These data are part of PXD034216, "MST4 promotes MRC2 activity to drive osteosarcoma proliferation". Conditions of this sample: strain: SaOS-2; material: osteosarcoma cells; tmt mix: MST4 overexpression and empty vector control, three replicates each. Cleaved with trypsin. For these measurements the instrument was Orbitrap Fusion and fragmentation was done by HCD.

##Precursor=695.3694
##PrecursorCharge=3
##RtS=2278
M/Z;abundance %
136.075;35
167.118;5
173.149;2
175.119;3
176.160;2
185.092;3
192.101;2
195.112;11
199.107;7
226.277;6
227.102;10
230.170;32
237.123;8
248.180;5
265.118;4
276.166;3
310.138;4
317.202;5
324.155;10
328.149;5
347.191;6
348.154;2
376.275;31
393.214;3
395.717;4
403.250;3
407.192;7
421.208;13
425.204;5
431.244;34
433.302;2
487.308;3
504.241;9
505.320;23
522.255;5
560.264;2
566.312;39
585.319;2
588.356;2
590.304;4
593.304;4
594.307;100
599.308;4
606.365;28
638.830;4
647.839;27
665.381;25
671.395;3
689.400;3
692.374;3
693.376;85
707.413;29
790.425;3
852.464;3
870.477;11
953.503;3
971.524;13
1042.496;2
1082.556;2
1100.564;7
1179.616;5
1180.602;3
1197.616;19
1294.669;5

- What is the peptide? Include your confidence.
  [TMT6plex]-SNYVPPPETYTTEK[TMT6plex]
P(correct): 99%

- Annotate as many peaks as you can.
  {"immonium Y": 136.075, "internal PP-CO": 167.118, "internal PP": 195.112, "internal PE-CO": 199.107, "internal PE": 227.102, "whole tag": 230.170, "internal TY-CO": 237.123, "internal TY": 265.118, "internal PET-H2O": 310.138, "b1": 317.202, "internal PPE": 324.155, "internal PET": 328.149, "y1": 376.275, "a2": 403.250, "internal PPPE": 421.208, "internal PPET": 425.204, "b2": 431.244, "y2-H2O": 487.308, "y2": 505.320, "internal PPPET": 522.255, "a3": 566.312, "y3-H2O": 588.356, "y8-H2O^2": 590.304, "b3": 594.307, "y8^2": 599.308, "y3": 606.365, "y9-H2O^2": 638.830, "y9^2": 647.839, "a4": 665.381, "y4-H2O": 689.400, "b4": 693.376, "y4": 707.413, "b5": 790.425, "y5-H2O": 852.464, "y5": 870.477, "y6": 971.524, "y7-H2O": 1082.556, "y7": 1100.564, "y8-H2O": 1179.616, "y8": 1197.616, "y9": 1294.669}

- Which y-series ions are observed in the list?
  y1, y2, y3, y4, y5, y6, y7, y8 and y9.

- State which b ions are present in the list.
  b1, b2, b3, b4 and b5.